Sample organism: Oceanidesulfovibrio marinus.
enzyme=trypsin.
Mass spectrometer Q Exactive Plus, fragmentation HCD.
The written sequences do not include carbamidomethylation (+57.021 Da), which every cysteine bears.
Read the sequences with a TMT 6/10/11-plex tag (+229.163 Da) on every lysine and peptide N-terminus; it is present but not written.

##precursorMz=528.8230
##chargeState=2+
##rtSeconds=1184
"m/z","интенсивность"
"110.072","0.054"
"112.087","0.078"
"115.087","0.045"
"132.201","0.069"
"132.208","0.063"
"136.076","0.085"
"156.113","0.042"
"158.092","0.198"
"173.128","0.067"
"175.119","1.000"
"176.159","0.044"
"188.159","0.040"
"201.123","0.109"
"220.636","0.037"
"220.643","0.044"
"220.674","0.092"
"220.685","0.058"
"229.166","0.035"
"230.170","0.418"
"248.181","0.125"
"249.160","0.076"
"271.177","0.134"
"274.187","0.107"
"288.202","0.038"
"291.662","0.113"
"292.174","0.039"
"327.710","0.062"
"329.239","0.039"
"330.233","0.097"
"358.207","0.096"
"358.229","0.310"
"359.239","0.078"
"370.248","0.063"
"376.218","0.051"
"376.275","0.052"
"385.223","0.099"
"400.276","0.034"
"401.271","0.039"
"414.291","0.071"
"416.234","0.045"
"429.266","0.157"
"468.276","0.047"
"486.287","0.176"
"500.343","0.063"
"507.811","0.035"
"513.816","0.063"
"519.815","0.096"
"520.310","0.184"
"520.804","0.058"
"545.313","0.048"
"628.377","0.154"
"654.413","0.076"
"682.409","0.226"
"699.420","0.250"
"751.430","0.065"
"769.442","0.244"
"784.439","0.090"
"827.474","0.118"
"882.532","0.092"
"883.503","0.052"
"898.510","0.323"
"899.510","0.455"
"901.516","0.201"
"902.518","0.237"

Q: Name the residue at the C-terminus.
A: It is arginine (R).

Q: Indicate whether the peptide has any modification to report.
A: None.

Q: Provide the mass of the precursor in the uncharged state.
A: In daltons, 1055.631, from (m/z − 1.00728) × 2.

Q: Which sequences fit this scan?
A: QAGPVSLR
Assignment confidence: 99%

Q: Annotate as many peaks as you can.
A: 112.087 -> immonium R-NH3, 158.092 -> y1-NH3, 173.128 -> int. SL-CO, 175.119 -> y1, 201.123 -> int. SL, 230.170 -> cleaved tag, 271.177 -> y2-NH3, 288.202 -> y2, 330.233 -> a1, 358.207 -> y3-NH3, 358.229 -> b1, 401.271 -> a2, 429.266 -> b2, 468.276 -> b3-H2O, 486.287 -> b3, 519.815 -> precursor-H2O++, 520.310 -> precursor-NH3++, 628.377 -> y6, 654.413 -> a5, 682.409 -> b5, 699.420 -> y7, 751.430 -> b6-H2O, 769.442 -> b6, 882.532 -> b7

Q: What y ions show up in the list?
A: y1, y2, y6 and y7.

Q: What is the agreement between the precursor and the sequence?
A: From the calculated m/z, 528.8218, an error of +2.3 ppm follows.

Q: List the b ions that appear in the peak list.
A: b1, b2, b3, b5, b6 and b7.

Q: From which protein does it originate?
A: PilZ domain-containing protein (E8L03_20450, A0ABX6NKJ8), residues 38 to 45 (other genes whose proteins hold it: 1).